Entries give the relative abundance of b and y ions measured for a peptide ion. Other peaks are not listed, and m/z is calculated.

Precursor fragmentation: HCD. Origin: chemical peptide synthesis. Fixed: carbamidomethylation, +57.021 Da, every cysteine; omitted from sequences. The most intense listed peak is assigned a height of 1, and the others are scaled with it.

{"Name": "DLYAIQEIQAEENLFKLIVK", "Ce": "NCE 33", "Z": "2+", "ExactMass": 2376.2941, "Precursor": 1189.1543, "data": [[147.113,0.077,"y1+"],[229.118,0.252,"b2+"],[246.181,0.131,"y2+"],[359.265,0.102,"y3+"],[392.182,0.900,"b3+"],[463.219,1.000,"b4+"],[472.349,0.092,"y4+"],[576.303,0.193,"b5+"],[600.444,0.108,"y5+"],[704.361,0.027,"b6+"],[747.513,0.083,"y6+"],[833.404,0.188,"b7+"],[946.488,0.026,"b8+"],[974.640,0.038,"y8+"],[1074.547,0.040,"b9+"],[1103.682,0.061,"y9+"],[1232.725,0.084,"y10+"],[1303.762,0.147,"y11+"],[1431.821,0.154,"y12+"],[1544.905,0.040,"y13+"]]}

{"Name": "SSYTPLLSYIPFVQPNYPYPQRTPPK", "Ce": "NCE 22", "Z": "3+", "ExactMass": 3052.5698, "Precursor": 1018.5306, "data": [[175.071,0.038,"b2+"],[338.135,0.220,"b3+"],[341.218,0.063,"y3+"],[412.243,0.007,"y7++"],[439.182,0.691,"b4+"],[442.266,0.011,"y4+"],[536.235,0.037,"b5+"],[542.301,0.027,"y9++"],[623.833,0.008,"y10++"],[649.319,0.117,"b6+"],[729.380,0.096,"y12++"],[762.403,0.214,"b7+"],[793.410,0.058,"y13++"],[823.478,0.021,"y7+"],[842.944,0.023,"y14++"],[849.435,0.091,"b8+"],[916.478,0.021,"y15++"],[965.005,0.922,"y16++"],[1012.499,0.232,"b9+"],[1021.547,0.292,"y17++"],[1083.595,0.028,"y9+"],[1103.078,0.295,"y18++"],[1125.583,0.080,"b10+"],[1146.594,0.680,"y19++"],[1203.136,0.244,"y20++"],[1259.678,0.062,"y21++"],[1308.205,1.000,"y22++"],[1358.729,0.066,"y23++"],[1440.260,0.014,"y24++"],[1457.754,0.047,"y12+"],[1585.812,0.010,"y13+"],[1929.002,0.012,"y16+"]]}

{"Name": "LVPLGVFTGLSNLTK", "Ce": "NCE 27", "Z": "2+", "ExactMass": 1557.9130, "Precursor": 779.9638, "data": [[147.113,0.006,"y1+"],[213.160,0.032,"b2+"],[248.160,0.012,"y2+"],[310.213,0.010,"b3+"],[361.245,0.004,"y3+"],[423.297,0.005,"b4+"],[475.287,0.007,"y4+"],[480.318,0.012,"b5+"],[490.774,0.002,"y9++"],[562.320,0.018,"y5+"],[568.819,0.001,"y11++"],[579.386,0.013,"b6+"],[625.361,0.009,"y12++"],[673.888,1.000,"y13++"],[675.404,0.008,"y6+"],[723.422,0.016,"y14++"],[726.455,0.004,"b7+"],[732.425,0.043,"y7+"],[827.503,0.004,"b8+"],[833.473,0.052,"y8+"],[884.524,0.001,"b9+"],[980.541,0.130,"y9+"],[997.608,0.002,"b10+"],[1079.609,0.021,"y10+"],[1084.640,0.001,"b11+"],[1136.631,0.116,"y11+"],[1198.683,0.001,"b12+"],[1249.715,0.020,"y12+"],[1311.767,0.001,"b13+"],[1346.768,0.069,"y13+"]]}

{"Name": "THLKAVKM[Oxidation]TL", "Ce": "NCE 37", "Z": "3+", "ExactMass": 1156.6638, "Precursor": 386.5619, "data": [[132.102,0.245,"y1+"],[233.150,0.043,"y2+"],[239.114,1.000,"b2+"],[352.198,0.346,"b3+"],[508.280,0.047,"y4+"],[551.330,0.112,"b5+"],[650.398,0.033,"b6+"]]}